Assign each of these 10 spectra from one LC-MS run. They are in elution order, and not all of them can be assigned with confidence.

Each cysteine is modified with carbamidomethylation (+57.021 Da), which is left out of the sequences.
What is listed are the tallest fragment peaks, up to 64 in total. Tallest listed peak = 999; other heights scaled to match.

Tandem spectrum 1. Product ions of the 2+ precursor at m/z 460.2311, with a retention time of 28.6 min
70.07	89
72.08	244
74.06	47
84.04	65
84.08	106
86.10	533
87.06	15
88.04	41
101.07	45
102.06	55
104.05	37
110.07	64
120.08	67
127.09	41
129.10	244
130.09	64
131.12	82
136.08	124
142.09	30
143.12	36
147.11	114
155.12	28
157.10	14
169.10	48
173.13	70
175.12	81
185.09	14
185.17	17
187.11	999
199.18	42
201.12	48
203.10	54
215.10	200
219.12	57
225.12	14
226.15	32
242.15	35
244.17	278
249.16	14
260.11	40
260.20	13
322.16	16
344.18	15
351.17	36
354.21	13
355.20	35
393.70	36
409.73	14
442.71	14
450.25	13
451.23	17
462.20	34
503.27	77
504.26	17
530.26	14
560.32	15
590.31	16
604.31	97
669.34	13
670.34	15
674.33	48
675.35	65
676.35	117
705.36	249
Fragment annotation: 147.11 (y1); 244.17 (y2); 503.27 (y4); 604.31 (y5); 705.36 (y6); 215.10 (b2); 129.10 (y1-H2O); 130.09 (y1-NH3); 226.15 (y2-H2O); 354.21 (y3-H2O); 355.20 (y3-NH3); 344.18 (y6-H2O++); 88.04 (a1); 187.11 (a2); 451.23 (precursor-H2O++); 173.13 (int. VT-CO); 185.09 (int. TT-H2O); 201.12 (int. VT); 203.10 (int. TT); 260.11 (int. MQ); 462.20 (int. TTMQ); 70.07 (Imm-P); 72.08 (Imm-V); 74.06 (Imm-T); 84.04 (Imm-Q-NH3); 84.08 (Imm-K-NH3); 101.07 (Imm-Q); 104.05 (Imm-M)
Proposed sequence: DVTTMQPK (prob. 0.85) or another sequence or form (prob. 0.15)
Modified residues: none | Share of listed intensity explained: 64%

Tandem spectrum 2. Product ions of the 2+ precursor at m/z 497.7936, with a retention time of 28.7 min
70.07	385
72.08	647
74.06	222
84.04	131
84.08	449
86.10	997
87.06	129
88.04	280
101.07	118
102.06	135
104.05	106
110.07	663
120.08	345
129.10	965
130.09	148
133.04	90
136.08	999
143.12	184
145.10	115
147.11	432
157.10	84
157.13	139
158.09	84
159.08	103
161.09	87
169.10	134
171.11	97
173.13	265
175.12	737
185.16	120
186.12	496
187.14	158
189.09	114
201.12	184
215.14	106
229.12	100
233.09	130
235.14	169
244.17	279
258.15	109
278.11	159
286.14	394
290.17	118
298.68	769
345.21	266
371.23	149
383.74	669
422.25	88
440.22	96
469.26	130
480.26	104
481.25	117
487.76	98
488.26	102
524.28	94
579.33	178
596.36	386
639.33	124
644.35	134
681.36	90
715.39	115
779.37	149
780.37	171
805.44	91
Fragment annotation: none
Proposed sequence: unknown

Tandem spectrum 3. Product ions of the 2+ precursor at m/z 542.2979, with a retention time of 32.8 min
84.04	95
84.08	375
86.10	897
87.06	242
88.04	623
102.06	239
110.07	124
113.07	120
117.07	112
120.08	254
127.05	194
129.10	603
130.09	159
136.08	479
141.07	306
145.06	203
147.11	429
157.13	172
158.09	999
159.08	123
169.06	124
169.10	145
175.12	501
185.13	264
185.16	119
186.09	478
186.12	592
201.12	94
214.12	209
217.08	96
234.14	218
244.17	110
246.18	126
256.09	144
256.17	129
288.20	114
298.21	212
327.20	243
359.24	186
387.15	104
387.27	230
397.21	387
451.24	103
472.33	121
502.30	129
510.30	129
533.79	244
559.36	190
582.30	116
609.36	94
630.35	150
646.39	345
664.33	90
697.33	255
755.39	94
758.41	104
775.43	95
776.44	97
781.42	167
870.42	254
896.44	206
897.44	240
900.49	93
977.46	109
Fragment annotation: 175.12 (y1); 288.20 (y2); 387.27 (y3); 502.30 (y4); 582.30 (b5); 697.33 (b6); 158.09 (y1-NH3); 533.79 (precursor-NH3++); 86.10 (Imm-L/I); 87.06 (Imm-N); 88.04 (Imm-D)
Proposed sequence: RNVPDDVLR (prob. 0.45) or another sequence or form (prob. 0.55)

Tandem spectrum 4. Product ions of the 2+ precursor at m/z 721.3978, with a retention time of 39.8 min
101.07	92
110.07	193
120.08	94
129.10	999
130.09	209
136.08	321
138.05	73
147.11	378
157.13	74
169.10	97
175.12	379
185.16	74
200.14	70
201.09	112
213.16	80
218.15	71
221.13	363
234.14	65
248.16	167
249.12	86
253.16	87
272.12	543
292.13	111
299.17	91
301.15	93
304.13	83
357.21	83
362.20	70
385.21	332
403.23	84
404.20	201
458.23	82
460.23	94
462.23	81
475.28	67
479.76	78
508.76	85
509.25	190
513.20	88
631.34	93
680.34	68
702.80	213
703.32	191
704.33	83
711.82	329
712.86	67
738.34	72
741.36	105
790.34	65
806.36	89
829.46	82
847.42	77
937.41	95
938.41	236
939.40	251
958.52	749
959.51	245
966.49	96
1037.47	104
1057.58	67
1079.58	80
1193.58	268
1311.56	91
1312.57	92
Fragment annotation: 147.11 (y1); 218.15 (y2); 958.52 (y9); 479.76 (y9++); 1057.58 (y10); 201.09 (b2); 272.12 (b3); 385.21 (b4); 129.10 (y1-H2O); 130.09 (y1-NH3); 200.14 (y2-H2O); 357.21 (a4)
Proposed sequence: AEALVPVKTDAEAK (prob. 0.75) or another sequence or form (prob. 0.25)

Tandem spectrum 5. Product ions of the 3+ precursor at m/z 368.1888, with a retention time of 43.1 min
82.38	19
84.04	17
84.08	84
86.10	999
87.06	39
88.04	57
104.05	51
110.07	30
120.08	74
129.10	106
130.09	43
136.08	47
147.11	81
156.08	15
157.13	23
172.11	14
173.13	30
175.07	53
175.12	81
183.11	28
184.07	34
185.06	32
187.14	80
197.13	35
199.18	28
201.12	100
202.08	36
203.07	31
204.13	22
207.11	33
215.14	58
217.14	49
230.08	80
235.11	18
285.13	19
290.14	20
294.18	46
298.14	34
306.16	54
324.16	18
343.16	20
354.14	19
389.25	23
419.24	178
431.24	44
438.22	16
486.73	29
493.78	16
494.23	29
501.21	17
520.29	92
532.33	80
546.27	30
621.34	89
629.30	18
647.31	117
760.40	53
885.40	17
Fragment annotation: 147.11 (y1); 647.31 (y5); 324.16 (y5++); 760.40 (y6); 438.22 (y7++); 343.16 (b3); 129.10 (y1-H2O); 130.09 (y1-NH3); 629.30 (y5-H2O); 486.73 (y8-NH3++); 501.21 (int. NDRD); 84.08 (Imm-K-NH3); 86.10 (Imm-L/I); 87.06 (Imm-N); 88.04 (Imm-D)
Proposed sequence: LNDLNDRDK (prob. 0.45) or another sequence or form (prob. 0.55)

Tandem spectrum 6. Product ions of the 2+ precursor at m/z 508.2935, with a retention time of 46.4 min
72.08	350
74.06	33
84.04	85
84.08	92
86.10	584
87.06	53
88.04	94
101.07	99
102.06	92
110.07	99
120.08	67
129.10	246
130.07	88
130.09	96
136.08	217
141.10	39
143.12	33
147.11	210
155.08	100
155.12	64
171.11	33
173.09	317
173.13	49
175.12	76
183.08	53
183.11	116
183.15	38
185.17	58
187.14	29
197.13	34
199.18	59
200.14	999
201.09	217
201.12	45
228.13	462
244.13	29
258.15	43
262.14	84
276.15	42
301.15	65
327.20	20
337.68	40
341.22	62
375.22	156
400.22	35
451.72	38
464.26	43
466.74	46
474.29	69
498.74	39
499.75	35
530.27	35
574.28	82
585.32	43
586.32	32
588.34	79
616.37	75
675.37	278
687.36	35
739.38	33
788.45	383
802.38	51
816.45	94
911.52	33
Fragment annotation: 147.11 (y1); 276.15 (y2); 375.22 (y3); 474.29 (y4); 588.34 (y6); 675.37 (y7); 788.45 (y8); 228.13 (b2); 341.22 (b3); 129.10 (y1-H2O); 130.09 (y1-NH3); 258.15 (y2-H2O); 87.06 (a1); 200.14 (a2); 173.13 (int. IS-CO); 183.11 (int. IS-H2O); 201.12 (int. IS); 301.15 (int. SGGV); 72.08 (Imm-V); 84.04 (Imm-E-H2O); 84.08 (Imm-K-NH3); 86.10 (Imm-L/I); 102.06 (Imm-E)
Proposed sequence: NIISGGVVEK (prob. 0.95)
Modified residues: none | Share of listed intensity explained: 63%

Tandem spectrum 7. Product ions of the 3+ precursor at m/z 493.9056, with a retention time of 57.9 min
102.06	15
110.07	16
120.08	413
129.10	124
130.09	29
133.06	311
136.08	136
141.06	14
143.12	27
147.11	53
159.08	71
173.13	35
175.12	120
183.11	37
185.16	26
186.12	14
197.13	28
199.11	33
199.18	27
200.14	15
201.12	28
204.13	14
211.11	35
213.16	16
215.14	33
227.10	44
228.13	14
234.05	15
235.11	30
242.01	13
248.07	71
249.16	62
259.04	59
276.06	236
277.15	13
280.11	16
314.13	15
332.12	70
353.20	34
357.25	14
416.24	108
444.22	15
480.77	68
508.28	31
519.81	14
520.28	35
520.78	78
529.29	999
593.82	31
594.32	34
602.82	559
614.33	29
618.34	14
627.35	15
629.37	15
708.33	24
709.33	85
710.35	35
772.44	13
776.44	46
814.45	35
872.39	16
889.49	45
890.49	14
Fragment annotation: 175.12 (y1); 416.24 (y7++); 480.77 (y8++); 529.29 (y9++); 353.20 (y9+++); 602.82 (y10++); 276.06 (b2); 614.33 (y5-NH3); 814.45 (y7-NH3); 520.28 (y9-H2O++); 520.78 (y9-NH3++); 593.82 (y10-H2O++); 594.32 (y10-NH3++); 248.07 (a2); 173.13 (int. SL-CO); 183.11 (int. SL-H2O); 199.11 (int. PE-CO); 201.12 (int. SL); 227.10 (int. PE); 314.13 (int. PES); 102.06 (Imm-E); 120.08 (Imm-F)
Proposed sequence: DCFPESLSVNRR (prob. 0.90)
Modified residues: only the fixed ones | Share of listed intensity explained: 65%

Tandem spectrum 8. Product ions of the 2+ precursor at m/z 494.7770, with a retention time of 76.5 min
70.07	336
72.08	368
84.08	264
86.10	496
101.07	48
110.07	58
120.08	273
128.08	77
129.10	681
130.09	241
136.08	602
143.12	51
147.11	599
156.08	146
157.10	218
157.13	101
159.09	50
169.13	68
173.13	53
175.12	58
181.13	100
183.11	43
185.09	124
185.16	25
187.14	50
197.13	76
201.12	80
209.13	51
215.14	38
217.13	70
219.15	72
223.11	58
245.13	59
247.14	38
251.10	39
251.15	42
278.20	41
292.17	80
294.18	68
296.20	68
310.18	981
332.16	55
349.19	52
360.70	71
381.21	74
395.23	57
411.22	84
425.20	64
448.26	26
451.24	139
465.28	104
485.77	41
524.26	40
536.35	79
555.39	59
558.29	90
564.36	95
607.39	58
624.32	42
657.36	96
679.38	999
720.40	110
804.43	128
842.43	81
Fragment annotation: none
Proposed sequence: none found

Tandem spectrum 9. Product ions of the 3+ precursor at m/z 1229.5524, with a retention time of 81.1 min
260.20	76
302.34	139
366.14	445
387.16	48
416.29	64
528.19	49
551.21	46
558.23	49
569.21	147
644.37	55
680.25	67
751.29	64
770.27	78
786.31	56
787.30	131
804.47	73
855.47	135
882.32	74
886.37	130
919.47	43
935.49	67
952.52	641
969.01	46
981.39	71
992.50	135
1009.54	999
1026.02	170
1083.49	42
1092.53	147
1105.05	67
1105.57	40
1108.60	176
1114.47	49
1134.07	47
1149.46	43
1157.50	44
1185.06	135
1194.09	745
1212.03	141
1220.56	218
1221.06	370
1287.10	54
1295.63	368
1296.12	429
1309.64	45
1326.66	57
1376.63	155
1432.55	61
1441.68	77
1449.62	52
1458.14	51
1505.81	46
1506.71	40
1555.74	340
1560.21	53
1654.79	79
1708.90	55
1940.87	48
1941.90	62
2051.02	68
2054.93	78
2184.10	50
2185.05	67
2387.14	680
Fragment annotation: none
Proposed sequence: no peptide assigned

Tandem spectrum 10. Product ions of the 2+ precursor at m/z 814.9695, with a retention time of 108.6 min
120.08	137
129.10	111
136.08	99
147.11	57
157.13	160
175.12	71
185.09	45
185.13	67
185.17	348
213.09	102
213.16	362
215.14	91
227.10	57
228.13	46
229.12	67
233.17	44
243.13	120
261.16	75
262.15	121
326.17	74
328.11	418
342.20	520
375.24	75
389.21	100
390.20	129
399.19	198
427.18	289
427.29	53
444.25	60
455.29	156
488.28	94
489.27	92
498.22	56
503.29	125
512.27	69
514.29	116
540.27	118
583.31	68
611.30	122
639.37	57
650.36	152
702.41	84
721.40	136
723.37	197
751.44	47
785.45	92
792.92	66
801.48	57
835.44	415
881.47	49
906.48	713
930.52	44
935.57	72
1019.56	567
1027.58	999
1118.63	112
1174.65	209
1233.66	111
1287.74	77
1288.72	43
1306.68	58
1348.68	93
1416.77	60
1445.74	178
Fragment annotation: none
Proposed sequence: unknown

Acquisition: The digestion used trypsin.